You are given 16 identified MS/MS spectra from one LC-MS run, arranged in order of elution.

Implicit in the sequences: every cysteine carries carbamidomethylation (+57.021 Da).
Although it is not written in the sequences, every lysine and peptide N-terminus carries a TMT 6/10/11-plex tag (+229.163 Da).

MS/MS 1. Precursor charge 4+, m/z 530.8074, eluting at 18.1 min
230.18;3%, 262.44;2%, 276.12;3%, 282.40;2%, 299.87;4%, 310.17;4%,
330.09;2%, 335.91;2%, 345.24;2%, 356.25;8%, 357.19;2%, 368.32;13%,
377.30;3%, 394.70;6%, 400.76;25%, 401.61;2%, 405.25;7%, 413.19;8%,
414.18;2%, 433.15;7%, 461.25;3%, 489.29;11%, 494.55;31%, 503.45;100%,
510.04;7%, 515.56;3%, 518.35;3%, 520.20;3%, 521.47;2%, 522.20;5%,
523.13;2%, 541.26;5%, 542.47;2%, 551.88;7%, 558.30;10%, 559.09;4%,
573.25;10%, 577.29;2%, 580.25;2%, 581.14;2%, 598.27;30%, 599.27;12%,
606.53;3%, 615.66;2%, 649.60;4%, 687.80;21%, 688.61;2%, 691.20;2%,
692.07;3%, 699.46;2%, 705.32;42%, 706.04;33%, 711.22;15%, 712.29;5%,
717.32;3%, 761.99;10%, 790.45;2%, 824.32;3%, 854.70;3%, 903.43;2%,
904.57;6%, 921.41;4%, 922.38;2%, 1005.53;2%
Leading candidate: MSEAKPPPLLGQHTR 0.99
Modifications: only the fixed ones; Elemental formula: C88[13C]8H160N24[15N]2O25S
Fragment assignments: 276.12 is y2; 356.25 is y6++; 413.19 is y3; 414.18 is y3 iso1; 461.25 is y8++; 503.45 is b5++; 541.26 is y4; 558.30 is y10++; 577.29 is b3; 598.27 is y5; 599.27 is y5 iso1; 705.32 is b9++; 711.22 is y6; 712.29 is y6 iso1; 761.99 is b10++; 790.45 is b11++; 824.32 is y7; 854.70 is b12++; 921.41 is y8; 922.38 is y8 iso1; 1005.53 is b5

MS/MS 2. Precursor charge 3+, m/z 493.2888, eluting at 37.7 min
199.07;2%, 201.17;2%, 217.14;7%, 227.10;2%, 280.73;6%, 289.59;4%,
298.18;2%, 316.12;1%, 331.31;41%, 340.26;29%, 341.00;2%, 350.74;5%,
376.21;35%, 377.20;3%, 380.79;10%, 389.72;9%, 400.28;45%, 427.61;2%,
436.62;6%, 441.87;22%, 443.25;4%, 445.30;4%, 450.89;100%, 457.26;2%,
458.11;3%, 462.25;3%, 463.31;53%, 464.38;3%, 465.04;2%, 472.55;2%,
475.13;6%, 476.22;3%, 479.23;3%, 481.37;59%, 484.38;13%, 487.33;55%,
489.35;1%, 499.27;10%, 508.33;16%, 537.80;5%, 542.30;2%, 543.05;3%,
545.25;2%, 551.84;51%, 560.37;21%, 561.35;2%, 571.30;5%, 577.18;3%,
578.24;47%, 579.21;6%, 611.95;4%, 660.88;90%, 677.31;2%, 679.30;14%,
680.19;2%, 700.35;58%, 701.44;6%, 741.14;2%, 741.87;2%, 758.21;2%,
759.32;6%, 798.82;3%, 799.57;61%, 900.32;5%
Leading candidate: LDLEVTDSK 0.99
Modifications: only the fixed ones; Elemental formula: C59[13C]8H114N12[15N]2O22
Fragment assignments: 289.59 is y3++; 340.26 is y4++; 350.74 is b4++; 376.21 is y1; 377.20 is y1 iso1; 380.79 is y5-H2O++; 389.72 is y5++; 400.28 is b5++; 441.87 is b6-H2O++; 450.89 is b6++; 463.31 is y2; 464.38 is y2 iso1; 487.33 is p-H2O+++; 499.27 is b7-H2O++; 508.33 is b7++; 551.84 is b8++; 571.30 is b3; 578.24 is y3; 579.21 is y3 iso1; 679.30 is y4; 680.19 is y4 iso1; 700.35 is b4; 701.44 is b4 iso1

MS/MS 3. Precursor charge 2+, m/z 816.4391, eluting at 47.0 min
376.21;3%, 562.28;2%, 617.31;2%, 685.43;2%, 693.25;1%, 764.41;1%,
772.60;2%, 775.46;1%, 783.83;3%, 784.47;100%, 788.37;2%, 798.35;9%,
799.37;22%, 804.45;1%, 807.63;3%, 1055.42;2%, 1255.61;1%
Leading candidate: M[+15.9949]SIYQAMWK 0.90
Modifications: oxidation on M1; Elemental formula: C69[13C]8H120N14[15N]2O18S2
Fragment assignments: 376.21 is y1; 562.28 is y2; 693.25 is y3; 764.41 is y4; 807.63 is p-H2O++; 1255.61 is y8

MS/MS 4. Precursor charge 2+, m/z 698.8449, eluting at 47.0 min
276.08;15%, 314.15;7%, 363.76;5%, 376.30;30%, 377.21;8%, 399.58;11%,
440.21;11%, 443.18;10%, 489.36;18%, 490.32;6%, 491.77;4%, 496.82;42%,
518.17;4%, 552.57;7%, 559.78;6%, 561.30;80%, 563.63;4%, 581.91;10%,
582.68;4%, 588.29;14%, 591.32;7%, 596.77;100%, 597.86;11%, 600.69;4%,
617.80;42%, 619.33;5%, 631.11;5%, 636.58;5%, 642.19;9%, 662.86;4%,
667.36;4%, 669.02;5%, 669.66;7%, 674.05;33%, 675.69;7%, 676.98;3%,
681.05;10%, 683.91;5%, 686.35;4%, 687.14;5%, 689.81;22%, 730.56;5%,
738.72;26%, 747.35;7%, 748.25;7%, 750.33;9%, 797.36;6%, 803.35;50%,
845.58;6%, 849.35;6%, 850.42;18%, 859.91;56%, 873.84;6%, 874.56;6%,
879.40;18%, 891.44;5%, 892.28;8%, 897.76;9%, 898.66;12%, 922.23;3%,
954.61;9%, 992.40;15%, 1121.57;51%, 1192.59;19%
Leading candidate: LM[+15.9949]M[+15.9949]NQLEAW 0.90
Modifications: oxidation on M2 and oxidation on M3; Elemental formula: C58[13C]4H98N13[15N]O18S2
Fragment assignments: 276.08 is y2; 518.17 is y4; 619.33 is b3-H2O; 689.81 is p-H2O++; 879.40 is b5; 992.40 is b6; 1121.57 is b7; 1192.59 is b8

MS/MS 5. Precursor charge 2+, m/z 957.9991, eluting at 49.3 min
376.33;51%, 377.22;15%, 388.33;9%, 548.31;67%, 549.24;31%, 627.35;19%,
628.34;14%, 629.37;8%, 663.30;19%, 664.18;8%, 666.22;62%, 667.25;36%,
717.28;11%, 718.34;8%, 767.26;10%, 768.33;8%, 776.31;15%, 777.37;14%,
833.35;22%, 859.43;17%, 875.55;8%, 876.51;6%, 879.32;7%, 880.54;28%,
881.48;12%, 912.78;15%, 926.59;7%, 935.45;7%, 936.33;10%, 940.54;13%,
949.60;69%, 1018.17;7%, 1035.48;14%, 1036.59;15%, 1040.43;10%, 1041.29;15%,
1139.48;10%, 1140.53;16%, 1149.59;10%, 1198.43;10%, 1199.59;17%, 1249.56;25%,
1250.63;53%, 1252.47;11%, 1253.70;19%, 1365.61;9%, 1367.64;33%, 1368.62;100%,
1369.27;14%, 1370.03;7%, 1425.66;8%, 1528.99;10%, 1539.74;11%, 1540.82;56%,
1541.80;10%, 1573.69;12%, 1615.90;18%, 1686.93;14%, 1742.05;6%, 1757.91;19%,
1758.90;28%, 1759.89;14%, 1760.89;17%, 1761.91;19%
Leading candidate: ASYDTLCVLDGDK 0.99
Modifications: only the fixed ones; Elemental formula: C77[13C]8H137N17[15N]2O28S
Fragment assignments: 376.33 is y1; 377.22 is y1 iso1; 388.33 is b2; 548.31 is y3; 549.24 is y3 iso1; 663.30 is y4; 664.18 is y4 iso1; 666.22 is b4; 667.25 is b4 iso1; 767.26 is b5; 776.31 is y5; 875.55 is y6; 880.54 is b6; 881.48 is b6 iso1; 1035.48 is y7; 1040.43 is b7; 1139.48 is b8; 1249.56 is y9; 1252.47 is b9; 1367.64 is b10; 1539.74 is b12

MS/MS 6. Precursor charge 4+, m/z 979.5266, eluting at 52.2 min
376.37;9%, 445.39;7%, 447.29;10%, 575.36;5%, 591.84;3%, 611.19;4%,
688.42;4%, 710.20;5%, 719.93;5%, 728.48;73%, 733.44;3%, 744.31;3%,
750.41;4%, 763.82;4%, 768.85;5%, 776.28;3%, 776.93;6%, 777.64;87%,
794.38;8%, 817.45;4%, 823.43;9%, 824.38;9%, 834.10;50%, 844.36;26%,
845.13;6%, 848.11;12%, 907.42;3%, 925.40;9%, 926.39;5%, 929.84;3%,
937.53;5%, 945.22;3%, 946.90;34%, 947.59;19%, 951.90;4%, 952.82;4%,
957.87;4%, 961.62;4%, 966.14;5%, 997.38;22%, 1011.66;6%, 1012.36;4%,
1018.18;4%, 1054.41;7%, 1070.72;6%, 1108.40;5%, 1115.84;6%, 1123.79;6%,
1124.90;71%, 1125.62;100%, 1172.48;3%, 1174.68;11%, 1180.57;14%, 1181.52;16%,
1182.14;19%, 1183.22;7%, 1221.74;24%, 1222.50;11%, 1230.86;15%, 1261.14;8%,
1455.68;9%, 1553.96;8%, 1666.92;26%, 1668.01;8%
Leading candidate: SQPSSQPLQSGQVLPSATPTPAAPPTSQQELQAK 0.99
Modifications: only the fixed ones; Elemental formula: C164[13C]8H282N44[15N]2O57
Fragment assignments: 376.37 is y1; 445.39 is b2; 447.29 is y2; 575.36 is y3; 688.42 is y4; 728.48 is y11++; 763.82 is y12++; 777.64 is b13++; 817.45 is y5; 834.10 is b14++; 844.36 is b6; 848.11 is y14++; 946.90 is y16++; 961.62 is b17++; 997.38 is y17++; 1054.41 is b8; 1124.90 is y20++; 1182.14 is y21++; 1221.74 is b23-H2O++; 1230.86 is b23++; 1455.68 is y11; 1553.96 is b13; 1666.92 is b14; 1668.01 is b14 iso1

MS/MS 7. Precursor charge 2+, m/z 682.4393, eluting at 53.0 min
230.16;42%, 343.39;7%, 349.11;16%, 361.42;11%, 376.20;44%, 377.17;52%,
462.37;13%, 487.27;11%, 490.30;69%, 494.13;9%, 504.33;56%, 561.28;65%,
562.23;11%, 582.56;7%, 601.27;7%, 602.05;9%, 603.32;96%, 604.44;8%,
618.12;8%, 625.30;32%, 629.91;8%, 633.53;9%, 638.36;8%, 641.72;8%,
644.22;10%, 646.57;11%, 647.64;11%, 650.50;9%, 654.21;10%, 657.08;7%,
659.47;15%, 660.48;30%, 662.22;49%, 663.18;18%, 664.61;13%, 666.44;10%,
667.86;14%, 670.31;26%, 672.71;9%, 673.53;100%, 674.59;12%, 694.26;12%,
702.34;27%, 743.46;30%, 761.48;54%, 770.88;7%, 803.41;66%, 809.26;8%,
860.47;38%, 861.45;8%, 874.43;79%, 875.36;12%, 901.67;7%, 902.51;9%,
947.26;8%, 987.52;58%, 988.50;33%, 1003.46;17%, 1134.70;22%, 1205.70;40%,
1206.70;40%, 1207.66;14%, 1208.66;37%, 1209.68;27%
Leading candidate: FLATVVQK 0.99
Modifications: only the fixed ones; Elemental formula: C59[13C]8H112N12[15N]2O15
Fragment assignments: 349.11 is a1; 376.20 is y1; 377.17 is b1; 462.37 is a2; 487.27 is y2-NH3; 490.30 is b2; 504.33 is y2; 561.28 is b3; 562.23 is b3 iso1; 603.32 is y3; 604.44 is y3 iso1; 662.22 is b4; 663.18 is b4 iso1; 673.53 is p-H2O++; 702.34 is y4; 761.48 is b5; 803.41 is y5; 860.47 is b6; 861.45 is b6 iso1; 874.43 is y6; 875.36 is y6 iso1; 987.52 is y7

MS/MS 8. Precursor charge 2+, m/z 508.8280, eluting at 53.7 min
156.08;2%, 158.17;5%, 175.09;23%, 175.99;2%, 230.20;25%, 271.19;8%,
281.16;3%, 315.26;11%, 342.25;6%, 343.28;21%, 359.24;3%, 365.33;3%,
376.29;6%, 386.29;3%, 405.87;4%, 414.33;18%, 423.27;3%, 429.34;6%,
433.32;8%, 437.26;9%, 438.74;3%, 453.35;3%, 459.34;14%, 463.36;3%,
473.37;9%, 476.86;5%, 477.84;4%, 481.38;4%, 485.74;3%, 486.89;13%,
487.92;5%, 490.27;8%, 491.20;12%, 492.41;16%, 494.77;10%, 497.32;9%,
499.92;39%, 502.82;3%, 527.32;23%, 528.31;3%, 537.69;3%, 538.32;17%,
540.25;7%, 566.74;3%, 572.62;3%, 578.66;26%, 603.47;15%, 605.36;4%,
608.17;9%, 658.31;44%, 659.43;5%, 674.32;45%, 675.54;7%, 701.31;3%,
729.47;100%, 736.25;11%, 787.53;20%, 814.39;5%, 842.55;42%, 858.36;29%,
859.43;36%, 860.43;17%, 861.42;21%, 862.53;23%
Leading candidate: LALMALR 0.98
Modifications: only the fixed ones; Elemental formula: C43[13C]4H86N11[15N]O10S
Fragment assignments: 158.17 is y1-NH3; 175.09 is y1; 271.19 is y2-NH3; 315.26 is a1; 342.25 is y3-NH3; 343.28 is b1; 359.24 is y3; 386.29 is a2; 414.33 is b2; 490.27 is y4; 499.92 is p-H2O++; 527.32 is b3; 528.31 is b3 iso1; 603.47 is y5; 658.31 is b4; 659.43 is b4 iso1; 674.32 is y6; 729.47 is b5; 842.55 is b6

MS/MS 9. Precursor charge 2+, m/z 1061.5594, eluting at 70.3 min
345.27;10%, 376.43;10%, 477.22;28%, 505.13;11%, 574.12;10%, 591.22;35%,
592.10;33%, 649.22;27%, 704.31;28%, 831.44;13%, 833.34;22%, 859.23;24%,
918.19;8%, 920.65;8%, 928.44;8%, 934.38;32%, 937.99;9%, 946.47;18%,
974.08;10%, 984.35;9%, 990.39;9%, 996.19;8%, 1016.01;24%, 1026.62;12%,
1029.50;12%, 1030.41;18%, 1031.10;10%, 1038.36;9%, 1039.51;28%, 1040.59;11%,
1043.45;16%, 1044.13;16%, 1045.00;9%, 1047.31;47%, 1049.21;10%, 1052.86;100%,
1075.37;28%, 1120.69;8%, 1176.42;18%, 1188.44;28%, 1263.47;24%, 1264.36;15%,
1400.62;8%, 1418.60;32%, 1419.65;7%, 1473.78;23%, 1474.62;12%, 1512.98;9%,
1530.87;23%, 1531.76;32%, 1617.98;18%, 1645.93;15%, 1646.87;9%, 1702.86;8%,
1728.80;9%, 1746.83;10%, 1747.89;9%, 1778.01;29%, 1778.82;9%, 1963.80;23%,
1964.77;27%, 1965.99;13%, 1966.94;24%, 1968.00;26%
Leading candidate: DCSGPLSELTELNTK 0.99
Modifications: only the fixed ones; Elemental formula: C84[13C]8H154N20[15N]2O32S
Fragment assignments: 345.27 is b1; 477.22 is y2; 505.13 is b2; 574.12 is b3-H2O or y3-NH3; 591.22 is y3; 649.22 is b4; 704.31 is y4; 833.34 is y5; 859.23 is b6; 928.44 is b7-H2O; 934.38 is y6; 946.47 is b7; 1029.50 is y7-H2O; 1030.41 is y7-NH3; 1047.31 is y7; 1052.86 is p-H2O++; 1075.37 is b8; 1176.42 is y8; 1188.44 is b9; 1263.47 is y9; 1264.36 is y9 iso1; 1400.62 is b11-H2O; 1418.60 is b11; 1419.65 is b11 iso1; 1473.78 is y11; 1474.62 is y11 iso1; 1530.87 is y12; 1531.76 is b12; 1617.98 is y13; 1728.80 is b14-H2O; 1746.83 is b14; 1747.89 is b14 iso1; 1778.01 is y14; 1778.82 is y14 iso1

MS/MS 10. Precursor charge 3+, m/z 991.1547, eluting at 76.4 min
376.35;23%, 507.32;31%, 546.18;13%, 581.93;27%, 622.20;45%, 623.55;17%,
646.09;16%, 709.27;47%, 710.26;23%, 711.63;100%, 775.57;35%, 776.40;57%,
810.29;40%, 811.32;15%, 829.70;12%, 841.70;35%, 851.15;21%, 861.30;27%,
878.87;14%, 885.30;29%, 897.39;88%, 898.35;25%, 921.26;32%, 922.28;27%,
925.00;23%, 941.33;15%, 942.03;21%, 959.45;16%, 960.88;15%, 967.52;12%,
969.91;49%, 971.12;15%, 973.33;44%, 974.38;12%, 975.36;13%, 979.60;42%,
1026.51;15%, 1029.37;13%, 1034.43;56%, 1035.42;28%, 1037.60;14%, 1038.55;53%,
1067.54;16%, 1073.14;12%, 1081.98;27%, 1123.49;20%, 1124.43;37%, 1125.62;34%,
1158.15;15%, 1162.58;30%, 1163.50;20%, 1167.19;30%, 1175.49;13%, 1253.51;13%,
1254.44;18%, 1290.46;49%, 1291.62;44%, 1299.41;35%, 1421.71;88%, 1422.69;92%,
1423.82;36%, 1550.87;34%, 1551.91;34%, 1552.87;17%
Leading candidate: MEGGSTEIGAQMPSLEGGLSTSDMK 0.99
Modifications: only the fixed ones; Elemental formula: C117[13C]8H209N29[15N]2O45S3
Fragment assignments: 376.35 is y1; 507.32 is y2; 581.93 is b10++; 622.20 is y3; 709.27 is y4; 710.26 is y4 iso1; 711.63 is b12++; 776.40 is y13++; 810.29 is y5; 811.32 is y5 iso1; 841.70 is y14++; 897.39 is y6; 898.35 is y6 iso1; 921.26 is b7; 941.33 is y16++; 969.91 is y17++; 1026.51 is y18++; 1034.43 is b8; 1035.42 is b8 iso1; 1067.54 is y8; 1124.43 is y9; 1162.58 is b10; 1163.50 is b10 iso1; 1175.49 is b22++ or y21-H2O++; 1253.51 is y10; 1290.46 is b11; 1291.62 is b11 iso1; 1421.71 is b12; 1422.69 is b12 iso1; 1550.87 is y13; 1551.91 is y13 iso1

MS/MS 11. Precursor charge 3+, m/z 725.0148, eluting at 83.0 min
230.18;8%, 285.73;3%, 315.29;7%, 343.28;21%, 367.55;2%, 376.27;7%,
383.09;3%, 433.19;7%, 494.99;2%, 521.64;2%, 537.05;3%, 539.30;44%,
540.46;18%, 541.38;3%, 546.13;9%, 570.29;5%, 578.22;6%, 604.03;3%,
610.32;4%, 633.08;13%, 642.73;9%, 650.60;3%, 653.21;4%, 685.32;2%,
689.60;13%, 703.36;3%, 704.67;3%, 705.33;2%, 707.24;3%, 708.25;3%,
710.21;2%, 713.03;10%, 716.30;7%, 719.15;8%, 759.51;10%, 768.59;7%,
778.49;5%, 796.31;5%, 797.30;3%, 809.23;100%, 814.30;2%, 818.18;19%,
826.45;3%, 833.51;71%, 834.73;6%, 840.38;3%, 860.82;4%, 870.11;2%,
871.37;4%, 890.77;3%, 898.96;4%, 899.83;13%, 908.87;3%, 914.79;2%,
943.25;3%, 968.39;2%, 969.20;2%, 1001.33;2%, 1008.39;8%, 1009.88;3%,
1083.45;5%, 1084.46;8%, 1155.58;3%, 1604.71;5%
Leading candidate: FEFWEDFEEDHGK 0.90
Modifications: only the fixed ones; Elemental formula: C96[13C]8H139N19[15N]2O30
Fragment assignments: 285.73 is y3++; 343.28 is y4++; 376.27 is y1; 433.19 is y2; 546.13 is y7++; 570.29 is y3; 653.21 is b3; 685.32 is y4; 719.15 is p-H2O+++; 814.30 is y5; 898.96 is y12++; 899.83 is b12++; 968.39 is b5; 1083.45 is b6

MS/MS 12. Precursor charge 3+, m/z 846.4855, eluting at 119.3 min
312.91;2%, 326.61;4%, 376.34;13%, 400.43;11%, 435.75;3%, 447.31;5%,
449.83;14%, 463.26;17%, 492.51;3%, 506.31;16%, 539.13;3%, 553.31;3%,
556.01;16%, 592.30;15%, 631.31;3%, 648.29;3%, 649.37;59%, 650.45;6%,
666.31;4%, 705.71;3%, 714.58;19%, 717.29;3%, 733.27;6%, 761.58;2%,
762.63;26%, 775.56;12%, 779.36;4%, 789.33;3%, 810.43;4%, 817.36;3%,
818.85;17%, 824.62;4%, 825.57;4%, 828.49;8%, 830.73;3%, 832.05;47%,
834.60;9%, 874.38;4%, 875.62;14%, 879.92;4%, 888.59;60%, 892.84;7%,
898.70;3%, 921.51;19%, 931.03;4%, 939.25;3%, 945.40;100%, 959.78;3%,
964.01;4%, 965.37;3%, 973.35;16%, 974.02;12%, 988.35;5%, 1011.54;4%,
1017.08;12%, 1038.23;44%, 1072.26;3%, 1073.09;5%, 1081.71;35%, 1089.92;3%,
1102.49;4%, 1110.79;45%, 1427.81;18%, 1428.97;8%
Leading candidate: GHDIM[+15.9949]VLVPEVNLLLGESK 0.99
Modifications: oxidation on M5; Elemental formula: C108[13C]8H195N25[15N]2O33S
Fragment assignments: 376.34 is y1; 400.43 is b5++; 449.83 is b6++; 463.26 is y2; 506.31 is b7++; 539.13 is b3; 556.01 is b8++; 592.30 is y3; 631.31 is y4-H2O; 649.37 is y4; 650.45 is y4 iso1; 714.58 is y11++; 762.63 is y5; 775.56 is b12++; 832.05 is b13++; 875.62 is y6; 888.59 is b14++; 945.40 is b15++; 973.35 is b16++; 1011.54 is b7; 1038.23 is b17++; 1081.71 is b18++; 1110.79 is b8; 1427.81 is y11; 1428.97 is y11 iso1

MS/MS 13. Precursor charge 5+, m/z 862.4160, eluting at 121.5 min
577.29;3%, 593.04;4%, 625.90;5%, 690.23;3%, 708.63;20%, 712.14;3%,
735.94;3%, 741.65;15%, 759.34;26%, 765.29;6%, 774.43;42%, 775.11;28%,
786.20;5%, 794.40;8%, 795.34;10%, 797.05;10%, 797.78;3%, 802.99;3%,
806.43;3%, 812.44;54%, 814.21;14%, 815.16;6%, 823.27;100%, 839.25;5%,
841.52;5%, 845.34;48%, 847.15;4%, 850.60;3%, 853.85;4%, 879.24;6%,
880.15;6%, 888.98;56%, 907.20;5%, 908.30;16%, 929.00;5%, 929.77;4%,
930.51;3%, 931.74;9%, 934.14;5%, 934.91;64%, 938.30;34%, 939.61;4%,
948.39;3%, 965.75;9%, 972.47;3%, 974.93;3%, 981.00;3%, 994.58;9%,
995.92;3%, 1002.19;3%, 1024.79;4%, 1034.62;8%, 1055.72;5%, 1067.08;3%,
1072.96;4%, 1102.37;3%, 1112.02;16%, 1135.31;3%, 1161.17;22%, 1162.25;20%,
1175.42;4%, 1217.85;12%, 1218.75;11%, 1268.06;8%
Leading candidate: AQFMSLWDGLDTDHSCQVIVMGATNRPQDLDSAIMR 0.90
Modifications: only the fixed ones; Elemental formula: C180[13C]4H292N51[15N]O59S4
Fragment assignments: 577.29 is y5; 708.63 is y12++; 794.40 is b5; 823.27 is y15++; 938.30 is y17++; 994.58 is y18++; 1161.17 is b18++; 1217.85 is b19++

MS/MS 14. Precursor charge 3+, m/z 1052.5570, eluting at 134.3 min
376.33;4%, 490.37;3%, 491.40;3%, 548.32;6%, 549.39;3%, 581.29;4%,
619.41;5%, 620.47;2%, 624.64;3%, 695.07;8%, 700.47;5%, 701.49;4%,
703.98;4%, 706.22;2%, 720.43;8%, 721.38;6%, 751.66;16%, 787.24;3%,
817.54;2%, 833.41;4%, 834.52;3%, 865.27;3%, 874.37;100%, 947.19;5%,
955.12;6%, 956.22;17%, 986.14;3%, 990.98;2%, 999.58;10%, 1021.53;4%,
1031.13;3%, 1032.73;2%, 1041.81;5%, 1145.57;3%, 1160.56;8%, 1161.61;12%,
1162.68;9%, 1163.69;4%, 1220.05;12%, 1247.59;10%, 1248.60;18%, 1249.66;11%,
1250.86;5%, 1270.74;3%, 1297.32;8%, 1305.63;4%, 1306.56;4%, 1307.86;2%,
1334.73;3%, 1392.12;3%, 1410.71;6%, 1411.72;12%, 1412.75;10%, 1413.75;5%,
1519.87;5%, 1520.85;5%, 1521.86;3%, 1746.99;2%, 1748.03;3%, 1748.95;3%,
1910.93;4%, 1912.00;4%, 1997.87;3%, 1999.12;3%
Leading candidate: IFPISEDCLTLNIYSPTEITAGDK 0.90
Modifications: only the fixed ones; Elemental formula: C136[13C]8H229N29[15N]2O45S
Fragment assignments: 376.33 is y1; 490.37 is b2; 548.32 is y3; 619.41 is y4; 620.47 is y4 iso1; 700.47 is b4; 720.43 is y5; 833.41 is y6; 955.12 is b14++; 1160.56 is y9; 1220.05 is y20-NH3++ or y20-H2O++; 1247.59 is y10; 1410.71 is y11

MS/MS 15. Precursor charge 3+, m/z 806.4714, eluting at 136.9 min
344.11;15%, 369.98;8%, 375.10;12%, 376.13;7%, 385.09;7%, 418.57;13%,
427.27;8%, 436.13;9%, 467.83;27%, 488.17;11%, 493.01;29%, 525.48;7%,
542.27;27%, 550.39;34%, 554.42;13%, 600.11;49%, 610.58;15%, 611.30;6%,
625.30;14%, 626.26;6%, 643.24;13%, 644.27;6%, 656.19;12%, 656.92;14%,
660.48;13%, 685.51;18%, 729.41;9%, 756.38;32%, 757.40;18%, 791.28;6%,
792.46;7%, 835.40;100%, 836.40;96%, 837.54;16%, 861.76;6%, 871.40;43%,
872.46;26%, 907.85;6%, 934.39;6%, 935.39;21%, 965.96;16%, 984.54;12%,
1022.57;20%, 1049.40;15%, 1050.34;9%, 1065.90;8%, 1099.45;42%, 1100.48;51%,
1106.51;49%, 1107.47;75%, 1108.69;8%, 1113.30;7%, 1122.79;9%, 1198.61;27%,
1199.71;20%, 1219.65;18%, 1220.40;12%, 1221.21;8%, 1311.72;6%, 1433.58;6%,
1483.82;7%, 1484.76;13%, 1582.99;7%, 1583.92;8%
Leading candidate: LAQTLDLDVLGDVPLHLSIR 0.99
Modifications: only the fixed ones; Elemental formula: C106[13C]4H186N27[15N]O32
Fragment assignments: 375.10 is y3; 436.13 is b6++; 467.83 is y8++; 488.17 is y4; 525.48 is y9++; 542.27 is b3; 550.39 is b8++; 610.58 is y11++; 625.30 is y5; 643.24 is b4; 644.27 is b4 iso1; 656.19 is b10++; 756.38 is b5; 757.40 is b5 iso1; 835.40 is y7; 871.40 is b6; 872.46 is b6 iso1; 934.39 is y8; 965.96 is b16++; 984.54 is b7; 1022.57 is b17++; 1049.40 is y9; 1050.34 is y9 iso1; 1099.45 is b8; 1106.51 is y10; 1198.61 is b9; 1199.71 is b9 iso1; 1219.65 is y11; 1311.72 is b10; 1433.58 is y13; 1483.82 is b12

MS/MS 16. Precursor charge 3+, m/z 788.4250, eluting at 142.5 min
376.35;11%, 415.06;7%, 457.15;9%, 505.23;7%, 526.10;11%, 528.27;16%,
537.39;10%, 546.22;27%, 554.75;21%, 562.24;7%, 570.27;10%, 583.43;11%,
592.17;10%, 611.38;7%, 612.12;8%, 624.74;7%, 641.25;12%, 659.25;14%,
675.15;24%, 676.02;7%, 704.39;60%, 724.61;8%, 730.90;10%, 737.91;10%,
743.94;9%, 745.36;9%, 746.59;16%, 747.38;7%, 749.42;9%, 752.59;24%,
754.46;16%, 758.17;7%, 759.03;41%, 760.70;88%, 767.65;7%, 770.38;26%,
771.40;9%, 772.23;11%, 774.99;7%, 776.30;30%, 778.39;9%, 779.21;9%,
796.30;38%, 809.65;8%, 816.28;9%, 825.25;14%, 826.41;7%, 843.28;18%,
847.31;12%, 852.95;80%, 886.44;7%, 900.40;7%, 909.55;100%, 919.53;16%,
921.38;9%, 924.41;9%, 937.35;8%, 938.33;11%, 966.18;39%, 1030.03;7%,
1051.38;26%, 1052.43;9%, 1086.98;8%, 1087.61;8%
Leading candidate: YAVGSACIGGGQGIALIIQNTA 0.90
Modifications: only the fixed ones; Elemental formula: C100[13C]4H172N27[15N]O32S
Fragment assignments: 415.06 is y4-H2O; 546.22 is y5; 562.24 is y11-H2O++; 641.25 is y6-H2O; 659.25 is y6; 704.39 is b13++; 760.70 is b14++; 772.23 is y7; 778.39 is b6; 796.30 is b15++; 843.28 is y8; 852.95 is b16++; 900.40 is b17-H2O++; 909.55 is b17++; 938.33 is b7; 966.18 is b18++; 1030.03 is b19++; 1051.38 is b8; 1052.43 is b8 iso1; 1086.98 is b20++

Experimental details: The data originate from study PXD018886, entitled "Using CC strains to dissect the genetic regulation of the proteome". Organism: Mus musculus. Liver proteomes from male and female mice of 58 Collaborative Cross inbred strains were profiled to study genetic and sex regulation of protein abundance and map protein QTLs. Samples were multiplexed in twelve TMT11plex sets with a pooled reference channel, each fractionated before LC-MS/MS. Conditions of this sample: material: liver; strain: Collaborative Cross inbred strains (mixed); mixed: 10 Collaborative Cross mice of both sexes plus pooled reference channel. Proteins were digested with trypsin. Data were collected with CID fragmentation on Orbitrap Fusion Lumos. MS2 resolution: low (0.5 m/z tolerance).